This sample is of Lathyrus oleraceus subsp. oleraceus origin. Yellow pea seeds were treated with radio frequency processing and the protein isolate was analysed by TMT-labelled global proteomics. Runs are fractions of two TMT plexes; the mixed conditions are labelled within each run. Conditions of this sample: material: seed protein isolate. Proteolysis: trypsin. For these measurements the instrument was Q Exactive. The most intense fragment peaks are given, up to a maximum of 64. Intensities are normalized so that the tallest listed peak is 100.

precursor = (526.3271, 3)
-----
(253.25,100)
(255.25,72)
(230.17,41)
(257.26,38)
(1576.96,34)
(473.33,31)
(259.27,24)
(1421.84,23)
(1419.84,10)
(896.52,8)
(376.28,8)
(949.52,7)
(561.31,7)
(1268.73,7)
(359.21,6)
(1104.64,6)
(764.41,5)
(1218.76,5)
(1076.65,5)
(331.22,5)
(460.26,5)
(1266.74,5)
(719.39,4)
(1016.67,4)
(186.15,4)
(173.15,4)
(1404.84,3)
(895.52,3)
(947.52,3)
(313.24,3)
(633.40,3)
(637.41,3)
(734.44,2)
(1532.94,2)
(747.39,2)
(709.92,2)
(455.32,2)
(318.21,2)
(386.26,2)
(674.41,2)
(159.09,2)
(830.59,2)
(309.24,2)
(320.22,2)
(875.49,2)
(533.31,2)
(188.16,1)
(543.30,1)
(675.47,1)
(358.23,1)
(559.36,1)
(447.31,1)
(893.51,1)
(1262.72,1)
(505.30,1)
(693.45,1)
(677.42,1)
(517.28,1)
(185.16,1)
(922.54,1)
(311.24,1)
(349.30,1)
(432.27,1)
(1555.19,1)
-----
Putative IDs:
1. [TMT6plex]-ETTWK[TMT6plex]PK[TMT6plex] (99%)
Modifications: a TMT 6/10/11-plex tag on the N-terminus, a TMT 6/10/11-plex tag on K5 and a TMT 6/10/11-plex tag on K7 | Monoisotopic mass: 1575.9593 Da | Matched intensity: 33% | Bonds covered: 6 of 6 | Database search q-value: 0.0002
Labelled peaks:
230.17 intact tag
1576.96 p
473.33 y2
376.28 y1
561.31 b3
359.21 b1
1104.64 b5
1218.76 y6
1076.65 a5
331.22 a1
460.26 b2
719.39 a4
1016.67 y4
747.39 b4
455.32 y2-H2O
159.09 Imm-W
830.59 y3
533.31 a3
543.30 b3-H2O
559.36 y5^2
432.27 a2